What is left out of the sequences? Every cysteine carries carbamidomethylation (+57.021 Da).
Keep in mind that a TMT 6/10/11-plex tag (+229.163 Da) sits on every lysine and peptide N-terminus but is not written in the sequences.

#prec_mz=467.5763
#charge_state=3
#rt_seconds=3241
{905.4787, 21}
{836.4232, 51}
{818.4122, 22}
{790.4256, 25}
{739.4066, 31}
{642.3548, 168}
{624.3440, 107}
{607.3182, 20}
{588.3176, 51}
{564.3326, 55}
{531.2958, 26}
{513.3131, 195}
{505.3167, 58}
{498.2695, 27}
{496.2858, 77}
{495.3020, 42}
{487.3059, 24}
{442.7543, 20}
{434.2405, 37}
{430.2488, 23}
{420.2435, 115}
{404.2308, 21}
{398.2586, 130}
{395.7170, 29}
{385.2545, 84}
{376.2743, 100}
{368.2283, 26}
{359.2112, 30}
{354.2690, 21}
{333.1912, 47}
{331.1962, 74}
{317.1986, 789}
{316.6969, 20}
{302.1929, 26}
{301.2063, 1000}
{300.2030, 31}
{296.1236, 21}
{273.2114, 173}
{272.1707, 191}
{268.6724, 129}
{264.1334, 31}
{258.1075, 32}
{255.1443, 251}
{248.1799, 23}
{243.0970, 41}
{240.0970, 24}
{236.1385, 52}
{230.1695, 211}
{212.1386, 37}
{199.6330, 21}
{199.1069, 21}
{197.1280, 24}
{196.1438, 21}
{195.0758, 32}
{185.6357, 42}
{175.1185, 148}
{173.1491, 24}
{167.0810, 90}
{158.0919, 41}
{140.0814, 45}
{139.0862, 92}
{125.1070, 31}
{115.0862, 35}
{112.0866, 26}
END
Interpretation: APPS(ph)PEQLPR - almost certain
PTMs: phosphorylation on S4
Matched intensity: 55%
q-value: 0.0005
Neutral mass: 1399.707 Da
Peak annotations: 112.0866 (immonium R-NH3); 158.0919 (y1-NH3); 175.1185 (y1); 230.1695 (tag ion); 240.0970 (int(EQ-H2O)); 255.1443 (y2-NH3); 258.1075 (int(EQ)); 272.1707 (y2); 273.2114 (a1); 301.2063 (b1); 368.2283 (y3-NH3); 385.2545 (y3); 398.2586 (b2); 495.3020 (y4-H2O); 496.2858 (y4-NH3); 513.3131 (y4); 564.3326 (b4-H3PO4); 624.3440 (y5-H2O); 642.3548 (y5); 739.4066 (y6); 790.4256 (b6-H3PO4); 905.4787 (y8-H3PO4)

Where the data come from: Organism of origin: Homo sapiens. Digestion was done with trypsin. MS used: Q Exactive.